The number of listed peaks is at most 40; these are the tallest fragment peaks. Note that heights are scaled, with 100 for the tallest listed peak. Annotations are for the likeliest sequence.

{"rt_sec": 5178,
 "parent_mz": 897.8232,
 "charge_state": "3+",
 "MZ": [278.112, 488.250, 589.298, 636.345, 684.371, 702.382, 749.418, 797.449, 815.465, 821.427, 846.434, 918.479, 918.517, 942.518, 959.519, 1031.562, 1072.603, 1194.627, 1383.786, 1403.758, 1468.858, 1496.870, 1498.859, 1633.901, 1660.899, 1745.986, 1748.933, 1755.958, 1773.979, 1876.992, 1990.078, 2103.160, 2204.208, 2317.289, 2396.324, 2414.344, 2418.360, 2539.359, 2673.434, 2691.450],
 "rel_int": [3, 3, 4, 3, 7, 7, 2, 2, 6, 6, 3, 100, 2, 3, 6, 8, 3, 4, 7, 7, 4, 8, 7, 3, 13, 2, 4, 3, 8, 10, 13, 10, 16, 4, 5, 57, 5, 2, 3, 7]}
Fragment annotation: 278.11 [b2], 488.25 [b4], 589.30 [b5], 636.35 [y5], 684.37 [b6-H2O], 702.38 [b6], 749.42 [b13²⁺], 797.45 [b7-H2O], 815.47 [b7], 821.43 [y7], 918.48 [y8], 1031.56 [y9], 1194.63 [y10], 1660.90 [b14], 1745.99 [a15], 1748.93 [y15], 1755.96 [b15-H2O], 1773.98 [b15], 1876.99 [y16], 1990.08 [y17], 2103.16 [y18], 2204.21 [y19], 2317.29 [y20], 2396.32 [y21-H2O], 2414.34 [y21], 2691.45 [p]
Best candidate: YNPLTLIQTDKPIYIPGQTVNFR, 99%
Intensity explained: 83%; Cleavages seen: 12 of 22; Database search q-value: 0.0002; Observed mass: 2690.448 Da; Order not fixed by the main ion series: Y1-N2, T9-I13, G17-Q18, T19-R23

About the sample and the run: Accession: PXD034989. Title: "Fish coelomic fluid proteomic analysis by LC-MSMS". Enzyme: trypsin. The experiment used timsTOF Pro as its mass spectrometer.